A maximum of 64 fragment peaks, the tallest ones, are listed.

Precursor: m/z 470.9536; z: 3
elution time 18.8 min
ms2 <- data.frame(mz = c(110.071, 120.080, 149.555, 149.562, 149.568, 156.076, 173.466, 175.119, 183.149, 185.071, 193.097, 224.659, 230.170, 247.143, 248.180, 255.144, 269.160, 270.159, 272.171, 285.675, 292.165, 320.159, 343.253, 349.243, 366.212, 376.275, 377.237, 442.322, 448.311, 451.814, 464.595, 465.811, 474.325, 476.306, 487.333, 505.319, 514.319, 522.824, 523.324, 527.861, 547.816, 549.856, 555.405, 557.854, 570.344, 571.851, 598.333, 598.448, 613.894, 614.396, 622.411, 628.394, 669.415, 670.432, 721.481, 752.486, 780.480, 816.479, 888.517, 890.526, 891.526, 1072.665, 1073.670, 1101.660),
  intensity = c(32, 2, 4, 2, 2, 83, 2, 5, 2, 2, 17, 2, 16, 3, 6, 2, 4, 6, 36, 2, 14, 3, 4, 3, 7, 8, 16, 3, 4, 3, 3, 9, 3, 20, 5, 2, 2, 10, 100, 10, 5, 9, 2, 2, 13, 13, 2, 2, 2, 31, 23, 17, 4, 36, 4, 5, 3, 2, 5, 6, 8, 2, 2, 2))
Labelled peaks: 156.076 (y1) | 269.160 (y2) | 366.212 (y3) | 377.237 (b1) | 476.306 (b2) | 465.811 (b4^2) | 523.324 (b5^2) | 571.851 (b6^2) | 628.394 (b7^2) | 514.319 (b5-18^2) | 349.243 (a1) | 448.311 (a2) | 570.344 (int. PK[TMT6plex]D) | 669.415 (int. VPK[TMT6plex]D) | 780.480 (int. PK[TMT6plex]DPI) | 110.071 (H immonium) | 120.080 (F immonium) | 230.170 (whole tag)
Peptide call: [TMT6plex]-FVPK[TMT6plex]DPIH (near certain, 99%)
PTMs: a TMT 6/10/11-plex tag on the N-terminus and a TMT 6/10/11-plex tag on K4 | Chemical formula: C62[13C]8H109N13[15N]2O15 | Monoisotopic mass: 1409.8437 Da | Precursor mass error: -3.3 ppm | Protein: Glutamate--cysteine ligase (CTHT_0052390, G0SDN3) | Location: 716-723 | Protein's organism: Chaetomium thermophilum

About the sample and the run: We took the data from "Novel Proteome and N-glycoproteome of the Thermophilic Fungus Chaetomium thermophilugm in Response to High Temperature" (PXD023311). Sample organism: Thermochaetoides thermophila. Conditions of this sample: strain: CGMCC 3.17990; material: mycelium; medium: CCM medium; time: 3 days growth; temperature: 30, 50 and 55 °C mixed in one TMT set; fraction: 12. Protein cleavage by trypsin. MS2 spectra: HCD, acquired on Q Exactive Plus.